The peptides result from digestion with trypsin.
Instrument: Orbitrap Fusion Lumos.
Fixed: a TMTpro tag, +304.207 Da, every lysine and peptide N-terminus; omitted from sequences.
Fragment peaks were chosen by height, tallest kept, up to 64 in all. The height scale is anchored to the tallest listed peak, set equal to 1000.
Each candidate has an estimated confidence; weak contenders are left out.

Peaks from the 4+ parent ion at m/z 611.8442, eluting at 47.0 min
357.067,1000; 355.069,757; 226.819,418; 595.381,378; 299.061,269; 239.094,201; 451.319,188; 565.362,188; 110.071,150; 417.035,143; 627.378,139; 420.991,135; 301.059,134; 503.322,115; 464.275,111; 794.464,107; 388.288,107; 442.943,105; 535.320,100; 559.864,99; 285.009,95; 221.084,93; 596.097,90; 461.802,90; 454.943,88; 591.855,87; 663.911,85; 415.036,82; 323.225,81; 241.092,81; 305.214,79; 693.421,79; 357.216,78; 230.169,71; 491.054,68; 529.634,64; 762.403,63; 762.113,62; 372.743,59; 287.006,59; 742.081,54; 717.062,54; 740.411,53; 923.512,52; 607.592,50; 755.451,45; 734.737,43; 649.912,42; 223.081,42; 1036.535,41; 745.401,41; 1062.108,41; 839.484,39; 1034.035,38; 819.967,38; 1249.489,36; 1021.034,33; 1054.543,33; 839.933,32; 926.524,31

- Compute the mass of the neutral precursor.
  Neutral mass = 4 × (m/z − 1.00728) = 2443.348 Da.

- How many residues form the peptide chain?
  The peptide has 13 residues.

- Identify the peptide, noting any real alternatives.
  KANM(+15.99)LAHMETQNK (confident)

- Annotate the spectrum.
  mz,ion
451.32,y1 +K
565.36,y2 +N
693.42,y3 +Q
794.46,y4 +T
923.51,y5 +E
1054.54,y6 +M
461.80,b3(2+) +KAN
535.32,b4(2+) +M(+15.99)
591.86,b5(2+) +L
627.38,b6(2+) +A
464.28,b7(3+) +H
1036.54,y6-18
607.59,p-17(4+)
110.07,Imm-H
305.21,intact tag

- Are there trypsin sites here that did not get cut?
  missed=1; after K1.

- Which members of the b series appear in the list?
  b3, b4, b5, b6 and b7.